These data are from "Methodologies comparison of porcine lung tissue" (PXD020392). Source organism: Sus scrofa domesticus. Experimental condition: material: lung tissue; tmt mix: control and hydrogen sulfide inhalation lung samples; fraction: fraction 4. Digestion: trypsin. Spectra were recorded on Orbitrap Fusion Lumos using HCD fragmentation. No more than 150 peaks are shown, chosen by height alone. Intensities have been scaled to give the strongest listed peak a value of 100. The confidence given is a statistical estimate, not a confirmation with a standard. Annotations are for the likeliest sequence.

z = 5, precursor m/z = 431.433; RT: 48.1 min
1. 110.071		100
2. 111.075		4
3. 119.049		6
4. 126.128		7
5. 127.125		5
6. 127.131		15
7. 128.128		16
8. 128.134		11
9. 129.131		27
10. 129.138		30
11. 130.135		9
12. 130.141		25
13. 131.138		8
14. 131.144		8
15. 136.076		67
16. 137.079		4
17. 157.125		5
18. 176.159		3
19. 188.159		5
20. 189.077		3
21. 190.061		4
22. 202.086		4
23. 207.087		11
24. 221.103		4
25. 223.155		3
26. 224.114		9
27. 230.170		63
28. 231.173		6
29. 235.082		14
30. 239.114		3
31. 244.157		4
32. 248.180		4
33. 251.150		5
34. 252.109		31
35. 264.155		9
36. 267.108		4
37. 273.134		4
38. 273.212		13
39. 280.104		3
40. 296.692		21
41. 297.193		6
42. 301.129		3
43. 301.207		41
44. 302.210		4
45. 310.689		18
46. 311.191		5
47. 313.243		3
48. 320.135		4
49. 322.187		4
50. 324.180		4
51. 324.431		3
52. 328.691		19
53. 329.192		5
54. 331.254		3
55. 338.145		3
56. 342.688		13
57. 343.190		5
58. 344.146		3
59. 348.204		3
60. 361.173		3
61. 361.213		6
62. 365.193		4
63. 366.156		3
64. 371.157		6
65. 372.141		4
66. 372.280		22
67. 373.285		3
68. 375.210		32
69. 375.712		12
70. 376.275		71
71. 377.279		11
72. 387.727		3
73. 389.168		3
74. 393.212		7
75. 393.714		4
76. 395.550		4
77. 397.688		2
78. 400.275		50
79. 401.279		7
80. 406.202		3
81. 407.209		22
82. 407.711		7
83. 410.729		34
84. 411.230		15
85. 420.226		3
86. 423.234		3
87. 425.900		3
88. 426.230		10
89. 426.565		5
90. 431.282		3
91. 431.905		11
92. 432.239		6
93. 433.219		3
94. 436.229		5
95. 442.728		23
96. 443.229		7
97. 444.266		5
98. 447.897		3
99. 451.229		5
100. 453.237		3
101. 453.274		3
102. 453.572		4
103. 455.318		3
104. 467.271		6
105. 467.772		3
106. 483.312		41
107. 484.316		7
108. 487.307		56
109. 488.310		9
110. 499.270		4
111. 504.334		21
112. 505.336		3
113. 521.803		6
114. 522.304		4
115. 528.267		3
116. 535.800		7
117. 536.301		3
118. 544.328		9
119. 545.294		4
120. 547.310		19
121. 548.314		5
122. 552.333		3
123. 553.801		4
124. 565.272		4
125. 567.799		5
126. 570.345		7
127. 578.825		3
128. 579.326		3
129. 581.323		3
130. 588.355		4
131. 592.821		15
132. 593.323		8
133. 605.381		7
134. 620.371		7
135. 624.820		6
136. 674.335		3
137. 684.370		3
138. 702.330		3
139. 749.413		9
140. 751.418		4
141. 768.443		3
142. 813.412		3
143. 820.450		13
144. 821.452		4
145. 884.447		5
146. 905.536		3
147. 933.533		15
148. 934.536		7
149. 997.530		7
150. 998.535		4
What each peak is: 376.275 -> y1 +K(+229.16), 504.334 -> y2 +Q, 605.381 -> y3 +T, 768.443 -> y4 +Y, 301.207 -> b1 +(+229.16)-A, 400.275 -> b2 +V, 547.310 -> b3 +M(+15.99), 684.370 -> b4 +H, 342.688 -> b4++, 813.412 -> b5 +E, 407.209 -> b5++, 884.447 -> b6 +A, 442.728 -> b6++, 997.530 -> b7 +L, 499.270 -> b7++, 567.799 -> b8++ +H, 624.820 -> b9++ +N, 487.307 -> y2-NH3, 244.157 -> y2-NH3++, 588.355 -> y3-NH3, 751.418 -> y4-NH3, 483.312 -> b3-CH4SO, 620.371 -> b4-CH4SO, 749.413 -> b5-CH4SO, 820.450 -> b6-CH4SO, 933.533 -> b7-CH4SO, 273.212 -> a1, 372.280 -> a2, 223.155 -> int(LH-CO), 224.114 -> int(HN-CO), 239.114 -> int(HE-CO), 251.150 -> int(LH), 252.109 -> int(HN), 267.108 -> int(HE), 273.134 -> int(HY-CO), 301.129 -> int(HY), 320.135 -> int(HEA-H2O), 322.187 -> int(ALH), 338.145 -> int(HEA), 365.193 -> int(LHN), 389.168 -> int(HNH), 436.229 -> int(ALHN), 451.229 -> int(HEAL), 110.071 -> Imm-H, 136.076 -> Imm-Y, 230.170 -> tag ion, 126.128 -> reporter ion, 127.125 -> reporter ion, 127.131 -> reporter ion, 128.128 -> reporter ion, 128.134 -> reporter ion, 129.131 -> reporter ion, 129.138 -> reporter ion, 130.135 -> reporter ion, 130.141 -> reporter ion, 131.138 -> reporter ion, 131.144 -> reporter ion, 111.075 -> Imm-H isotope, 137.079 -> Imm-Y isotope, 231.173 -> tag ion isotope, 302.210 -> b1 isotope, 343.190 -> b4++ isotope, 373.285 -> a2 isotope, 377.279 -> y1 isotope, 401.279 -> b2 isotope, 407.711 -> b5++ isotope, 443.229 -> b6++ isotope, 484.316 -> b3-CH4SO isotope, 488.310 -> y2-NH3 isotope, 505.336 -> y2 isotope, 548.314 -> b3 isotope, 821.452 -> b6-CH4SO isotope, 934.536 -> b7-CH4SO isotope, 998.535 -> b7 isotope
Suggested sequence: (+229.16)-AVM(+15.99)HEALHNHYTQK(+229.16) (0.99)
Modifications: a TMT 6/10/11-plex tag on the N-terminus, oxidation on M3 and a TMT 6/10/11-plex tag on K14; Calculated monoisotopic mass: 2152.1253 Da; Share of listed intensity explained: 69%; Precursor neutral mass: 2152.129 Da; Cleavage: one end was not made by the enzyme